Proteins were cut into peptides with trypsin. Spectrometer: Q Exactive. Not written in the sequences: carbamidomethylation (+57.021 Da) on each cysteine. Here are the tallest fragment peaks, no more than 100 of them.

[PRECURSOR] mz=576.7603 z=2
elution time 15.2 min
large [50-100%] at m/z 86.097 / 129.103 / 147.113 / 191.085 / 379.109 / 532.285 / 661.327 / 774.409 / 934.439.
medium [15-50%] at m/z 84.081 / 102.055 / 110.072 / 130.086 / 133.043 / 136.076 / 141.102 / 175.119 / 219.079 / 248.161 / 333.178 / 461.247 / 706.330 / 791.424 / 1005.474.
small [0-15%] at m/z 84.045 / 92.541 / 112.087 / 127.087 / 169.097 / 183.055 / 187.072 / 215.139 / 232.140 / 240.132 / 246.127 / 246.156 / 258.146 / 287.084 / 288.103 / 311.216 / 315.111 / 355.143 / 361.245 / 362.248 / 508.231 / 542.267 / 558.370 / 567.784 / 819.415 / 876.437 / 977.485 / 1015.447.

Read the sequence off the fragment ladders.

At charge 2+, a precursor m/z of 576.7603 gives a neutral mass of 1151.506 Da.

The y-ion series, read from the C-terminus, with a start of 19.018 (water plus a proton):
y1 175.119: +156.101 = R
y2 232.140: +57.021 = G
y 461.247: +229.107 = perhaps Q + T (order unknown)
y 532.285: +71.038 = A
y 661.327: +129.042 = E
y 774.409: +113.082 = L/I
y 934.439: +160.030 = C(+57.02)
y 1005.474: +71.035 = A
Between the last y ion and the whole peptide (MH+): 147.04 = M(+15.99)

b series, reading in from the N-terminus, initial value a proton (1.007):
b2 219.079: +218.072 = perhaps A + M(+15.99), or M + S (order unknown)
b3 379.109: +160.030 = C(+57.02)

That gives M(+15.99)ACLEA<gap 229.107>GR; these steps do not settle the rest. Any L could be I.

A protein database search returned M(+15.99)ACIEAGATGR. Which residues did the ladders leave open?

229.107 Da is GAT, whose residues add up to 229.106.
Its calculated mass is 1151.506 Da, and the precursor gives 1151.506.

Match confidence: confident
Assigned peaks: {"175.119": "y1", "232.140": "y2", "461.247": "y5", "532.285": "y6", "661.327": "y7", "774.409": "y8", "934.439": "y9", "1005.474": "y10", "219.079": "b2", "379.109": "b3", "315.111": "b3-CH4SO", "191.085": "a2", "84.045": "Imm-E-H2O", "86.097": "Imm-L/I", "102.055": "Imm-E", "112.087": "Imm-R-NH3", "133.043": "Imm-C(cam)"}